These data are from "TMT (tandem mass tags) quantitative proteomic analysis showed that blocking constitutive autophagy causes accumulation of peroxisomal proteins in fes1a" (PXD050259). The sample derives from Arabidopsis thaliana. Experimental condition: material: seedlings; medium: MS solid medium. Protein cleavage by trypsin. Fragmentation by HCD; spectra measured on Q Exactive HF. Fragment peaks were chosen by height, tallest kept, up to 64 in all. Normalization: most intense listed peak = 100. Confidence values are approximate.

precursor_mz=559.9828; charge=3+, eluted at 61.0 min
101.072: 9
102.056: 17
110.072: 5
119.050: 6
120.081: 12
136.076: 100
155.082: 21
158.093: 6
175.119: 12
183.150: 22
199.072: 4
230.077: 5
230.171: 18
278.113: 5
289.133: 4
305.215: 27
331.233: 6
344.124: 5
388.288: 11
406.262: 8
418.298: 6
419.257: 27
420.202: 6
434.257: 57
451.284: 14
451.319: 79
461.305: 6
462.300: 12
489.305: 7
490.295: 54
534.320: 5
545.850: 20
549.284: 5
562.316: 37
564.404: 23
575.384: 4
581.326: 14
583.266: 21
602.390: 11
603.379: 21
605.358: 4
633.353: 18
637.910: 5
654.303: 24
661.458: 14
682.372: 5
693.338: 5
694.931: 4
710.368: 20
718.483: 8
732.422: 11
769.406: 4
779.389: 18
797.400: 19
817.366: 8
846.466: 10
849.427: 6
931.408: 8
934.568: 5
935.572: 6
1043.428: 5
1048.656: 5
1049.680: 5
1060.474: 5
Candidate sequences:
1. [TMTpro]-EFESYGPIK[TMTpro] [high, 99%]
Calculated mass: 1676.9271 Da
Precursor error: -0.3 ppm
Backbone bonds with an ion: 8 of 8
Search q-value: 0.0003
Precursor neutral mass: 1676.927 Da
Residues whose order the peaks leave open: none
Fragment ions:
mz,ion
136.076,immonium Y
451.319,y1
434.257,b1
305.215,cleaved tag
564.404,y2
710.368,b3
797.400,b4
779.389,b4-H2O
102.056,immonium E
581.326,b2
661.458,y3
120.081,immonium F
406.262,a1
718.483,y4
331.233,y3^2
682.372,a3
769.406,a4